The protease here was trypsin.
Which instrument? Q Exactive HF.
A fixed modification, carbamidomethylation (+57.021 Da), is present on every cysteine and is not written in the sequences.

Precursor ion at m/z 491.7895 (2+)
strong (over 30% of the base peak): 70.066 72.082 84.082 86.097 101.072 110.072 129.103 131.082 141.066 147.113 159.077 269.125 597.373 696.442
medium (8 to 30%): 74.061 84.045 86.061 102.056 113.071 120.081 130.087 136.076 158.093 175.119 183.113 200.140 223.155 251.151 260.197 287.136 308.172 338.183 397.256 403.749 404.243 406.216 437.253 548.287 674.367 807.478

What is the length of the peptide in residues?
Its length is 9 residues.

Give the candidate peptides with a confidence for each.
GTQVSLHLK
Estimated probability: 99%
Competing matches: none

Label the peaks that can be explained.
72.082  imm V
74.061  imm T
84.045  imm Q-NH3
84.082  imm K-NH3
86.097  imm L/I
101.072  imm Q
110.072  imm H
129.103  y1-H2O
130.087  y1-NH3
131.082  a2
141.066  b2-H2O
147.113  y1
159.077  b2
223.155  int(LH-CO)
251.151  int(LH)
260.197  y2
269.125  b3-H2O
287.136  b3
338.183  int(SLH)
397.256  y3
403.749  y7-H2O++
404.243  y7-NH3++
437.253  int(VSLH)
597.373  y5
696.442  y6
807.478  y7-NH3